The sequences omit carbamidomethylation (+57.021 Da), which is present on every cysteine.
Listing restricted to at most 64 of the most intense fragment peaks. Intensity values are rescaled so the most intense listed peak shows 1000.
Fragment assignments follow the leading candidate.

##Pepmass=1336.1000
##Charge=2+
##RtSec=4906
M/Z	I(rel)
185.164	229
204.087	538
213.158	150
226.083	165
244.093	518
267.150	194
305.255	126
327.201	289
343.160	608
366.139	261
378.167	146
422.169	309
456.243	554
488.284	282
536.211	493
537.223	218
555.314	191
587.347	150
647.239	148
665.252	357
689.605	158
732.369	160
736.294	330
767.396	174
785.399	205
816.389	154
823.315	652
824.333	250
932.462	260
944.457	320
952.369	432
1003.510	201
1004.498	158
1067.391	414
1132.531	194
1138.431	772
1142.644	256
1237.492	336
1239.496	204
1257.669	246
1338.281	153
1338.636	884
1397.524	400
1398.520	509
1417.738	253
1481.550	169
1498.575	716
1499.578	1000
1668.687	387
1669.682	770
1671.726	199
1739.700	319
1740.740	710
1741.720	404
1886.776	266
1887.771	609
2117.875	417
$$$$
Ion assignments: 422.169 y3 | 536.211 y4 | 665.252 y5 | 736.294 y6 | 823.315 y7 | 952.369 y8 | 1067.391 y9 | 1138.431 y10 | 1237.492 y11 | 1397.524 y12 | 1498.575 y13 | 1668.687 y14 | 1739.700 y15 | 1886.776 y16 | 213.158 b2 | 327.201 b3 | 456.243 b4 | 555.314 b5 | 785.399 b7 | 932.462 b8 | 1003.510 b9 | 647.239 y5-H2O | 1481.550 y13-NH3 | 185.164 a2 | 226.083 NE-H2O internal | 244.093 NE internal | 343.160 VNE internal | 378.167 TEF internal | 1398.520 y12+i | 1499.578 y13+i | 1669.682 y14+i
Potential peptides:
#1 LVNEVTEFAK(ac)TCVADESAENCDK - probable
Mods: acetylation on K10
Chemical formula: C110H175N29O44S2
Calculated monoisotopic mass: 2670.1789 Da
Mass error: +2.4 ppm
Share of listed intensity explained: 62%
Cleavages seen: 18 of 22
Species: Homo sapiens

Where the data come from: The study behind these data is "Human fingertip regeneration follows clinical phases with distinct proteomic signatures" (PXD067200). Organism: Homo sapiens. enzyme=trypsin. These spectra were measured on Q Exactive HF.